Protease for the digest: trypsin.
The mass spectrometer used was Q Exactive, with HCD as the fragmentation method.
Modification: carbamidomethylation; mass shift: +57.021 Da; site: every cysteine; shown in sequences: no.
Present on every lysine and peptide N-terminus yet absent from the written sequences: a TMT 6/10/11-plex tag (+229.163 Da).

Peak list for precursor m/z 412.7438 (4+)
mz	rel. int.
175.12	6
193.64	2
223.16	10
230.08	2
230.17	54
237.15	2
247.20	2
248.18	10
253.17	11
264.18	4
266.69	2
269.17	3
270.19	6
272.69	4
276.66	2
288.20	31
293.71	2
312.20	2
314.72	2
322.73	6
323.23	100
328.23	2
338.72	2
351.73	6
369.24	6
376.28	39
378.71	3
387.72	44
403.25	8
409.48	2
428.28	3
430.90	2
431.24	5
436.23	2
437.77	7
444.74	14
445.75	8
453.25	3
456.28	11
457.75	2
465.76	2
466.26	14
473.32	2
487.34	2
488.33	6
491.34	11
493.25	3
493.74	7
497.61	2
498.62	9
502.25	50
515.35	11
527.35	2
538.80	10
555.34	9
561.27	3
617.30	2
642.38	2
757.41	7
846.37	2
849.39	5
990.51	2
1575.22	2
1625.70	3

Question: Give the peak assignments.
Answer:
ion	m/z
b1^2	193.64
DN internal	230.08
cleaved tag	230.17
b2^2	237.15
y2^2	266.69
IR internal	270.19
y3-NH3^2	314.72
y3^2	323.23
y1	376.28
b5-H2O^2	378.71
b5^2	387.72
b6-NH3^2	436.23
y5^2	437.77
b6^2	444.74
b2-NH3	456.28
b7-H2O^2	493.25
b7-NH3^2	493.74
b7^2	502.25
y2-NH3	515.35
y7^2	538.80
b3-NH3	555.34
b4-NH3	642.38
b5-NH3	757.41

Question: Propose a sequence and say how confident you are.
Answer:
1. RSVSDNDIRK (prob. 99%)

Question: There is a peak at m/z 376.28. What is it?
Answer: Identity of m/z 376.28: y1 - the last residue (K), charge 1+.

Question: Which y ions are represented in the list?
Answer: y1, y2, y3, y5 and y7.

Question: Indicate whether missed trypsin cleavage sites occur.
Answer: Yes: after R1 and R9 (2 in all).

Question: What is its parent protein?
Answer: Transitional endoplasmic reticulum ATPase (VCP, P55072), residues 745 to 754.